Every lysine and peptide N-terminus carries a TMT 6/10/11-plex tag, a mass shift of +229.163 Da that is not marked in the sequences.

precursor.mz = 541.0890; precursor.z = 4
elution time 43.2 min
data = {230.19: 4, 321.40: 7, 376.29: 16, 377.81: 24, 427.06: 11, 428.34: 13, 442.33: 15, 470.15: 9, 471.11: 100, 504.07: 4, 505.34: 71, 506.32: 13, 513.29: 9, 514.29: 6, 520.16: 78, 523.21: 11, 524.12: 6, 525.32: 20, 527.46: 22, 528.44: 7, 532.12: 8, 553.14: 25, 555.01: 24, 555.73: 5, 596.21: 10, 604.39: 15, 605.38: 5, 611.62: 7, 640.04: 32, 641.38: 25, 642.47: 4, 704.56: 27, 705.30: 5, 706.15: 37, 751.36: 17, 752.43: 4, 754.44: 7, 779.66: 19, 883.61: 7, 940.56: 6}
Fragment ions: y(1) +K at 376.29; y(2) +E at 505.34; y(3) +V at 604.39; y(4) +M(+15.99) at 751.36; y(5)(2+) +K at 555.01; y(7)(2+) +GL at 640.04; y(7)(3+) at 427.06; y(8)(2+) +E at 704.56; y(8)(3+) at 470.15; b(4) at 641.38; b(5) +L at 754.44; b(5)(2+) at 377.81; b(6) +E at 883.61; b(7) +G at 940.56; b(7)(2+) at 471.11; b(8)(2+) +L at 527.46; b(9)(2+) +K at 706.15; b(10)(2+) +M(+15.99) at 779.66; b(2) or b(6)(2+) at 442.33; y(2) 13C at 506.32; y(3) 13C at 605.38; b(4) 13C at 642.47; y(4) 13C at 752.43
Proposed peptide: VLQALEGLKM(+15.99)VEK (0.99)
Calculated monoisotopic mass: 2160.3160 Da
Precursor mass error: +5.0 ppm
Explained intensity: 69%
Cleavages seen: 9 of 12
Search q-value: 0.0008
Protein match: Small ribosomal subunit protein eS19 (RPS19, P39019)
Protein positions: 103-115
Measured neutral mass: 2160.327 Da

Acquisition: Derived from Homo sapiens. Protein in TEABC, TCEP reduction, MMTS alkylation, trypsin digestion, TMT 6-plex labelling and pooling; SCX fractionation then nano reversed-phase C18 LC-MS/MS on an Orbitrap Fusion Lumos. Digest: trypsin. MS2 spectra: CID, acquired on Orbitrap Fusion Lumos. Low-resolution MS/MS; allow 0.5 m/z on fragment masses.